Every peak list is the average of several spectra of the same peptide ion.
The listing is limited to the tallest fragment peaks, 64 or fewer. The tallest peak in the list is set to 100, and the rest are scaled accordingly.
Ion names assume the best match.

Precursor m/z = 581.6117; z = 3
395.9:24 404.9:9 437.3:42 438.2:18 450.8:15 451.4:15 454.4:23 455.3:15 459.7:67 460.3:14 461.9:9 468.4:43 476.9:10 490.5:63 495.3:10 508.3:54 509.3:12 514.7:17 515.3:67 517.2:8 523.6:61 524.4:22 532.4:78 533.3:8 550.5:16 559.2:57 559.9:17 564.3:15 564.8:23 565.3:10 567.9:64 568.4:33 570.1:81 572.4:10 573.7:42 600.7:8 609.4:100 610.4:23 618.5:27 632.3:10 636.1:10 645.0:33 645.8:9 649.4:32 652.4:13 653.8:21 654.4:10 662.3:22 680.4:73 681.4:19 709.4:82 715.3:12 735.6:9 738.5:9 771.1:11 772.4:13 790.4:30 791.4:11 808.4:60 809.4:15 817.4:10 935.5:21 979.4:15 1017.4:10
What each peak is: 404.9 y(7)²⁺; 437.3 y(3); 468.4 b(8)²⁺; 508.3 y(4); 509.3 y(4) iso1; 532.4 b(9)²⁺; 567.9 b(10)²⁺; 609.4 y(5); 610.4 y(5) iso1; 618.5 b(11)²⁺; 636.1 y(11)²⁺; 653.8 b(12)²⁺; 680.4 y(6); 681.4 y(6) iso1; 715.3 b(6); 735.6 b(13)²⁺; 771.1 y(13)²⁺; 772.4 b(7); 808.4 y(7); 809.4 y(7) iso1; 935.5 b(8)
Match: SDNRNQGYQATAYVR
Estimated confidence: 99%
Elemental formula: C72H111N25O26
Bond coverage: 10 of 14
Organism: Gallus gallus
Residues whose order the peaks leave open: S1-D2, N3-R4, N5-Q6, V14-R15

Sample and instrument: The specimen is from Gallus gallus. The experiment used CID for fragmentation. Low-resolution MS/MS; allow 0.5 m/z on fragment masses.